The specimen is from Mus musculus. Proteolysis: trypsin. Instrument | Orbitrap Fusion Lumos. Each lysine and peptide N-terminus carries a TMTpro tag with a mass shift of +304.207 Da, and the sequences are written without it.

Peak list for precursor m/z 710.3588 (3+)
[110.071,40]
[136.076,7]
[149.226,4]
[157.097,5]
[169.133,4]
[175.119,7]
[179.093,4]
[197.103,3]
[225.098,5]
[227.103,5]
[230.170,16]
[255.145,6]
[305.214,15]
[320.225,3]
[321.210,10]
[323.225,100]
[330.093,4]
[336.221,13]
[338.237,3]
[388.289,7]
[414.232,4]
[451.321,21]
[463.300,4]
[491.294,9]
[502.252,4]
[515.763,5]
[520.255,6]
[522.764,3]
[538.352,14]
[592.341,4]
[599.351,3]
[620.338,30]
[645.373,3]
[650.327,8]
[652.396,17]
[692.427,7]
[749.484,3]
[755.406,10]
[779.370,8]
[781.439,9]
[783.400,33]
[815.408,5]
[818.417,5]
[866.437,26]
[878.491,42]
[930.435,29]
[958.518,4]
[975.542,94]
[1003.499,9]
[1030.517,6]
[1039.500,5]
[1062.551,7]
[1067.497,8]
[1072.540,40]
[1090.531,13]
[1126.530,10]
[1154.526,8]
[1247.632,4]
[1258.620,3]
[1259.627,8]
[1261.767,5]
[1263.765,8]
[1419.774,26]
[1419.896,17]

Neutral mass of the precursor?
In daltons, 2128.055, from (m/z − 1.00728) × 3.

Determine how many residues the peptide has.
It has 12 residues.

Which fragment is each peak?
451.321: y1 +K | 538.352: y2 +S | 652.396: y3 +N | 781.439: y4 +E | 878.491: y5 +P | 975.542: y6 +P | 491.294: b1 +W | 620.338: b2 +E | 783.400: b3 +Y | 930.435: b4 +M[Oxidation] | 1067.497: b5 +H | 1154.526: b6 +S | 958.518: y6-NH3 | 866.437: b4-CH4SO | 1003.499: b5-CH4SO | 1090.531: b6-CH4SO | 463.300: a1 | 592.341: a2 | 755.406: a3 | 1039.500: a5 | 1126.530: a6 | 197.103: internal-HS-CO | 225.098: internal-HS | 227.103: internal-PE | 110.071: immonium H | 136.076: immonium Y | 305.214: whole tag

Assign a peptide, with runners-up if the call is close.
WEYM[Oxidation]HSPPENSK (99%)